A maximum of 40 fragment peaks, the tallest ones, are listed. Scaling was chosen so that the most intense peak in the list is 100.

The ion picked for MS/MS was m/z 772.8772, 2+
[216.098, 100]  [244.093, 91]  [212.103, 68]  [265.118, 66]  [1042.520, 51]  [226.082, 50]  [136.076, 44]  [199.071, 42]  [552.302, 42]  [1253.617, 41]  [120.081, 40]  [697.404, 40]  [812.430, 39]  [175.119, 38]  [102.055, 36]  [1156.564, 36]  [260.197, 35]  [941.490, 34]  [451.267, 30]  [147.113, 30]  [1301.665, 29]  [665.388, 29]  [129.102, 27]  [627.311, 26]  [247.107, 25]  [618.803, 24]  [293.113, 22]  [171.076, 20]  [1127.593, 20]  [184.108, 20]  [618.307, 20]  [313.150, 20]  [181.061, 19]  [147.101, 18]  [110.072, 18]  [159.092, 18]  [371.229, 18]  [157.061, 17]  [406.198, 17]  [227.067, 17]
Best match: NESSGEYLLYELK
Chance of being right: 0.99
Mods: none; Precursor mass error: -0.5 ppm; Matched intensity: 42%; Bond coverage: 6 of 12; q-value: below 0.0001; Protein match: Uncharacterized protein (CHLRE_01g025400v5, A0A2K3E6E5); Residues: 4601-4613; Species: Chlamydomonas reinhardtii; Observed mass: 1543.740 Da
Identified fragments: 102.055 (immonium E); 129.102 (y1-H2O); 136.076 (immonium Y); 147.113 (y1); 216.098 (a2); 226.082 (b2-H2O); 227.067 (b2-NH3); 244.093 (b2); 260.197 (y2); 371.229 (y3-H2O); 406.198 (int. EYL); 552.302 (y4); 665.388 (y5); 1127.593 (y9); 1301.665 (y11)
Further peaks fit a co-eluting peptide: EYPNTEDFVYLR/2 at m/z 773.36, with 175.119 (y1); 293.113 (b2); 451.267 (y3); 697.404 (y5); 812.430 (y6); 1042.520 (y8); 1156.564 (y9); 1253.617 (y10)

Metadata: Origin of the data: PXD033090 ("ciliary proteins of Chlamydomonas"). The sample comes from Chlamydomonas reinhardtii. The proteins were cleaved with trypsin. Spectra were acquired by HCD fragmentation; the instrument was Q Exactive HF.